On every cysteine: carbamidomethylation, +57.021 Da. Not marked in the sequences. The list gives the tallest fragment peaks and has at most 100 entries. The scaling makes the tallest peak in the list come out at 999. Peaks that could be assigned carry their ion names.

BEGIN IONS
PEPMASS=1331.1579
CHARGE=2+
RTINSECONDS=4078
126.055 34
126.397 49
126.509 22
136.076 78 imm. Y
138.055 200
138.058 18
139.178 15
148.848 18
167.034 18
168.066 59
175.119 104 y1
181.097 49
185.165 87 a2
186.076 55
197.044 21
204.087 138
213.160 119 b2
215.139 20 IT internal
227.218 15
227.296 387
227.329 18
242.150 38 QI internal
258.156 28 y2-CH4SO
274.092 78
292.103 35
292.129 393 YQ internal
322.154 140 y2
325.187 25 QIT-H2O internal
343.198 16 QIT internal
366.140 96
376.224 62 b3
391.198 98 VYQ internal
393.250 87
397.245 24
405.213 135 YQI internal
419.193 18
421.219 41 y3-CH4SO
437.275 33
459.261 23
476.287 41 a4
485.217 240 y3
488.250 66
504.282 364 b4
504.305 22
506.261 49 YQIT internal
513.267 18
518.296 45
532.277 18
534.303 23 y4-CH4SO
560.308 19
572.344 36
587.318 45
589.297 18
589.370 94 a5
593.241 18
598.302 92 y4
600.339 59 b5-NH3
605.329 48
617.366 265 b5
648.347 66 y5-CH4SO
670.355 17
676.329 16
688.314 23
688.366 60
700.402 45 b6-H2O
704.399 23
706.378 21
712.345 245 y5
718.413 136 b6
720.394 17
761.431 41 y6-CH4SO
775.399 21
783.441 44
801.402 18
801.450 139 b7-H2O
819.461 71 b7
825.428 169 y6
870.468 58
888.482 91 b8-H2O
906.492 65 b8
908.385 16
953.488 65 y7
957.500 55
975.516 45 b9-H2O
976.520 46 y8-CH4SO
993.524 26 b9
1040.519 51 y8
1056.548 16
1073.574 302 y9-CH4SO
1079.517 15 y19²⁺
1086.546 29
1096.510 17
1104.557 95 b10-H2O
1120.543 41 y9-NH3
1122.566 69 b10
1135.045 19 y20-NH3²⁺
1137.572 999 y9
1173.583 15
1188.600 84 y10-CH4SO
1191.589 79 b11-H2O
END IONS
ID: LVYQITTSSESLSDPSQLNLYM[+15.9949]R, probability 0.99
PTMs: oxidation on M22
Calculated mass: 2660.3003 Da
Bonds covered: 18 of 22
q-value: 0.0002
Species: Homo sapiens

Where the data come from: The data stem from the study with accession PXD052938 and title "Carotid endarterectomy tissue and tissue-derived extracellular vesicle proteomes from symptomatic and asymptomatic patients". Origin (species): Homo sapiens. Tissue was pulverised and extracted in RIPA buffer. EVs were isolated by collagenase digestion, size exclusion chromatography and density gradient ultracentrifugation. Digestion used the PreOmics iST kit (Lys-C/trypsin). Label-free LC-MS/MS was run on an Orbitrap Exploris 480. The protein sample was treated with trypsin for digestion. The fragmentation method was HCD, and the measurements were made on Orbitrap Exploris 480.